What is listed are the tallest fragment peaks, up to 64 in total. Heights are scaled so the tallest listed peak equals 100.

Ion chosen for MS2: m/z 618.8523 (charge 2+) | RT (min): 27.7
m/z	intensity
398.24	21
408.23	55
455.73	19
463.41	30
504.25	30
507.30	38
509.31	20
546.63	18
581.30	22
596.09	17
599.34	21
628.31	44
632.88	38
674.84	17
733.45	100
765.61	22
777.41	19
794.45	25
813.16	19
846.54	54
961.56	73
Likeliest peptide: AGFDLILVGFGK
Reliability: strong
PTMs: none
Calculated mass: 1235.6914 Da
Explained intensity: 42%
Bonds covered: 4 of 11
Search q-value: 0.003
Source protein: Peptidase M20 dimerisation domain-containing protein (P43SY_001864, A0AAD5LZX8)
Protein positions: 397-408
Neutral mass: 1235.690 Da
Residues whose order the peaks leave open: A1-F3, V8-K12
Matched peaks: b5 = 504.25, y5 = 507.30, y7 = 733.45, y8 = 846.54, y9 = 961.56

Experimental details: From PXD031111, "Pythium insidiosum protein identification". Organism of origin: Pythium sp. PV So7. The proteins underwent trypsin digestion. Instrument of acquisition: Bruker Daltonics micrOTOF series.